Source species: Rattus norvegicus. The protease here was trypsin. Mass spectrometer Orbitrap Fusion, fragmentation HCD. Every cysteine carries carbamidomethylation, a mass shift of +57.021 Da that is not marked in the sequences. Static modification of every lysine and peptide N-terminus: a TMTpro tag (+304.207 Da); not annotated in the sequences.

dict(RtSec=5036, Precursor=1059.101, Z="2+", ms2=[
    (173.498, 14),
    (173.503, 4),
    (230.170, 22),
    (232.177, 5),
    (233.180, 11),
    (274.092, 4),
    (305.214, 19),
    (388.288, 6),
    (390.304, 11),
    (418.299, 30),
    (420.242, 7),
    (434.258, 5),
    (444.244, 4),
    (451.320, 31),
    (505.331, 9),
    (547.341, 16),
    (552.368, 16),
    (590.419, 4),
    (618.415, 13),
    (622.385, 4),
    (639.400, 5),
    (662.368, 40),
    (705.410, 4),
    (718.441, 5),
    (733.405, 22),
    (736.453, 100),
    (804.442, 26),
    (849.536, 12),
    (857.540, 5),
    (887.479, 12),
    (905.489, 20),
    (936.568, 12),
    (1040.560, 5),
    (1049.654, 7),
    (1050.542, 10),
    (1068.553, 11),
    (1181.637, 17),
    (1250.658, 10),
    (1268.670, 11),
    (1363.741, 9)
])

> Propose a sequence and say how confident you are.
LEDAATYLSLPSTK - 99%

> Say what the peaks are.
451.320 y1 +K
552.368 y2 +T
639.400 y3 +S
736.453 y4 +P
849.536 y5 +L
936.568 y6 +S
1049.654 y7 +L
418.299 b1 +L
547.341 b2 +E
662.368 b3 +D
733.405 b4 +A
804.442 b5 +A
905.489 b6 +T
1068.553 b7 +Y
1181.637 b8 +L
1268.670 b9 +S
718.441 y4-H2O
887.479 b6-H2O
1050.542 b7-H2O
1250.658 b9-H2O
1363.741 b10-H2O
390.304 a1
705.410 a4
1040.560 a7
305.214 whole tag